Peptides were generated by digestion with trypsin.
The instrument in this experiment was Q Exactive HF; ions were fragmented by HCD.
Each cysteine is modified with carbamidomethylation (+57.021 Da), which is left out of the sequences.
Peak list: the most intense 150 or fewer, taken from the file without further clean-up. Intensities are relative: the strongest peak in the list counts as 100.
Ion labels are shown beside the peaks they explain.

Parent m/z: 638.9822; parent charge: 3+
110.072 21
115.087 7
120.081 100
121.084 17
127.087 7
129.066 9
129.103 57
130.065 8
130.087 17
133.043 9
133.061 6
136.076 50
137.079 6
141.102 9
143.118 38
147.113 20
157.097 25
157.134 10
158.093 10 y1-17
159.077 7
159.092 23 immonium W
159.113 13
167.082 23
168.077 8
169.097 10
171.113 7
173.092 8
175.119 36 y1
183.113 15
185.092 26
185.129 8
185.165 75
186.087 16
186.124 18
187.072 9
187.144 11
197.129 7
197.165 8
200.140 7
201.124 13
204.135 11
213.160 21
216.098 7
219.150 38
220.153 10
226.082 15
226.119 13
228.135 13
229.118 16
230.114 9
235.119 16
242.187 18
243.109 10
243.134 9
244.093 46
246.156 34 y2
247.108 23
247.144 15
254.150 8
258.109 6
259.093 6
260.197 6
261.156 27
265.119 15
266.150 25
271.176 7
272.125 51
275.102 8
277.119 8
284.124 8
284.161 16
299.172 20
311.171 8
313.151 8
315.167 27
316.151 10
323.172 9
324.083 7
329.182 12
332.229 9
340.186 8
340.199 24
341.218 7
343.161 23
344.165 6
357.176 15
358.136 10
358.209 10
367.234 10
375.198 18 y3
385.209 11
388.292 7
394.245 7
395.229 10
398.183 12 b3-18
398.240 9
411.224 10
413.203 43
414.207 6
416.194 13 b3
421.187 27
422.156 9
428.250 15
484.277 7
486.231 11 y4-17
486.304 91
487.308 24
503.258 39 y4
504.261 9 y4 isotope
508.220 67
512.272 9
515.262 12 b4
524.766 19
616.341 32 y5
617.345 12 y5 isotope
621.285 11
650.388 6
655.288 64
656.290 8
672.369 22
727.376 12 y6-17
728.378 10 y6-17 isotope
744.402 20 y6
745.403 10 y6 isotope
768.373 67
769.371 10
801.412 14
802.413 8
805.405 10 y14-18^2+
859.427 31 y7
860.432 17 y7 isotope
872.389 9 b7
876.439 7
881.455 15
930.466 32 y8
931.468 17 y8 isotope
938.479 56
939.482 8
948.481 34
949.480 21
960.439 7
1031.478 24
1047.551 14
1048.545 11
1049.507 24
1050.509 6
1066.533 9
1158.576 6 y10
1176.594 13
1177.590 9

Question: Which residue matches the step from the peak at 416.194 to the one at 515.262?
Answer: Between the peaks lies a gap of 99.068, matching valine (V), for which the residue mass is 99.068.

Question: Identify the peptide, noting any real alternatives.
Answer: WTQVNQDLADQLQEAR - confident, 99%
Another precursor seems to contribute: LVQGILFSCGGK/2 at m/z 639.85, with y1 147.113, y2 204.135, b2 213.160, y3 261.156, b3 341.218, b4 398.240, y4 421.187, y5 508.220, y6 655.288, y7 768.373, y8 881.455, y9 938.479, y10 1066.533